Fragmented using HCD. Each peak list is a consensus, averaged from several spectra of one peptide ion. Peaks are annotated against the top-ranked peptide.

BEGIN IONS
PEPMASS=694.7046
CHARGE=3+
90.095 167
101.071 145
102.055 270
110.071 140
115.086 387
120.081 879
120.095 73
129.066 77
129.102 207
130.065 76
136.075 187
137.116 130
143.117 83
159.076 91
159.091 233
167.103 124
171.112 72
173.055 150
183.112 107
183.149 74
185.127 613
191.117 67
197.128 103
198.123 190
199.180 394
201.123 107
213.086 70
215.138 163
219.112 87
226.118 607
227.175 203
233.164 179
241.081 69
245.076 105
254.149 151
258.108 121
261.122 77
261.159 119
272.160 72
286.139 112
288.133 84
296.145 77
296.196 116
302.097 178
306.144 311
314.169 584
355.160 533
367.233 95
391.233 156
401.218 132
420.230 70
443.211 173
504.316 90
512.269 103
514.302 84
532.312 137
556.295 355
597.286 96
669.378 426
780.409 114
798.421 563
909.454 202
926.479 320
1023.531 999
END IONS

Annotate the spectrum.
1023.531 -> y8 | 120.081 -> immonium F | 185.127 -> y1 | 226.118 -> int(PQ) | 314.169 -> y2 | 798.421 -> y6 | 355.160 -> int(PQE) | 669.378 -> y5 | 199.180 -> a2 | 556.295 -> y4 | 926.479 -> y7 | 306.144 -> int(SAF) | 102.055 -> immonium E | 227.175 -> b2 | 909.454 -> y7-NH3 | 198.123 -> int(PQ-CO) | 233.164 -> int(FI-CO) | 302.097 -> int(GDE) | 443.211 -> y3 | 254.149 -> int(LSA-H2O) | 173.055 -> int(GD) | 101.071 -> immonium Q | 532.312 -> b5 | 258.108 -> int(QE) | 261.159 -> int(FI) | 296.196 -> b3-H2O | 780.409 -> y6-H2O | 286.139 -> int(IGD) | 201.123 -> int(LS) | 183.112 -> int(LS-H2O) | 245.076 -> int(DE) | 512.269 -> y8 2+ | 367.233 -> b4-H2O | 159.076 -> int(SA) | 504.316 -> a5 | 219.112 -> int(AF) | 514.302 -> b5-H2O | 288.133 -> int(SAF-H2O) | 143.117 -> int(IG-CO) | 171.112 -> int(IG) | 272.160 -> int(LSA) | 191.117 -> int(AF-CO)

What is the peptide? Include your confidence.
ILSAFIGDEIPQEILEER[Label:13C(6)15N(4)] (confident)